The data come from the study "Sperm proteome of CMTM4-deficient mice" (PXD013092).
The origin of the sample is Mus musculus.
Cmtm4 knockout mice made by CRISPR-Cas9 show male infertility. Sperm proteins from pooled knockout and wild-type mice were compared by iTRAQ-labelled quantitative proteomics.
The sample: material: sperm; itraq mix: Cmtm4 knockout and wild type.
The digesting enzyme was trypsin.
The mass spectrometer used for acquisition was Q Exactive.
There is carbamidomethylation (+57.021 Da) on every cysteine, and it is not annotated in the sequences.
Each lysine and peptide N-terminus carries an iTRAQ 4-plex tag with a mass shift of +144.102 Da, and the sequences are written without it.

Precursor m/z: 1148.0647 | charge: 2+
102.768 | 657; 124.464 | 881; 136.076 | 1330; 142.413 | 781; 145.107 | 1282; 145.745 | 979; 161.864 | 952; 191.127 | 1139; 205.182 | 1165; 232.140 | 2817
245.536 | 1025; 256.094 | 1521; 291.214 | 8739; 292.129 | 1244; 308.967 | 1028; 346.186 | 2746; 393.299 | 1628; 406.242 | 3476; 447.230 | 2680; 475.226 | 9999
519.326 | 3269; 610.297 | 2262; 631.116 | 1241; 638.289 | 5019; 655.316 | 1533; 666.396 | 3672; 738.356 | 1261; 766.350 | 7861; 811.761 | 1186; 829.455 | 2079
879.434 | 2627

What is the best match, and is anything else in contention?
SNEYQLIDCAQYFLDK (high, 99%)

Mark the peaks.
475.226: b3, 291.214: y1, 766.350: b5, 638.289: b4, 666.396: y4, 406.242: y2, 519.326: y3, 232.140: b1, 346.186: b2, 447.230: a3, 879.434: b6, 610.297: a4, 829.455: y5, 136.076: imm Y, 738.356: a5, 292.129: int(YQ)